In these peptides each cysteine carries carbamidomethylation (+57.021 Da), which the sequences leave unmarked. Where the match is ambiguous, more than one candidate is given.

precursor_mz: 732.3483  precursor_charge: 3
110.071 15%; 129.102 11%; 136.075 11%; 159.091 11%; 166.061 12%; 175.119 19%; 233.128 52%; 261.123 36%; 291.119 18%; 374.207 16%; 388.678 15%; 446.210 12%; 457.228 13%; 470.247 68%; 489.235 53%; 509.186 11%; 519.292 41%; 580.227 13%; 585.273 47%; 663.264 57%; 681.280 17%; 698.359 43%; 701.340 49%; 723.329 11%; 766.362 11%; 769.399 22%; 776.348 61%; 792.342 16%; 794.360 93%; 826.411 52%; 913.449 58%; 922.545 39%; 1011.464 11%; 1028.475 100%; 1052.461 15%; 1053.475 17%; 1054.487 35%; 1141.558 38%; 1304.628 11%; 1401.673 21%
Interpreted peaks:
* 175.119 = y1 +R
* 470.247 = y4 +GTH
* 585.273 = y5 +D
* 698.359 = y6 +L
* 769.399 = y7 +A
* 826.411 = y8 +G
* 913.449 = y9 +S
* 457.228 = y9^2
* 1028.475 = y10 +D
* 1141.558 = y11 +L
* 1304.628 = y12 +Y
* 1401.673 = y13 +P
* 701.340 = y13^2
* 580.227 = b5
* 681.280 = b6 +T
* 794.360 = b7 +L
* 446.210 = b8^2 +P
* 663.264 = b6-H2O
* 776.348 = b7-H2O
* 388.678 = b7-H2O^2
* 766.362 = a7
* 233.128 = int. PY-CO
* 261.123 = int. PY
* 374.207 = int. LPY
* 489.235 = int. PYLD
* 110.071 = H immonium
* 136.075 = Y immonium
Best hit: HHSM(ox)ATLPYLDSGALDGTHR
Confidence in the match: good
Mods: oxidation on M4; Theoretical neutral mass: 2194.0226 Da; Precursor mass error: +0.2 ppm; Protein match: CMP-N-acetylneuraminate-beta-galactosamide-alpha-2,3-sialyltransferase 2 (ST3GAL2, Q16842); Location: 28-47; Taxon: Homo sapiens; Stretches of unproven order: H1-A5, G17-H19

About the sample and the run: Sampled organism(s): Homo sapiens. The peptide ions were fragmented by HCD.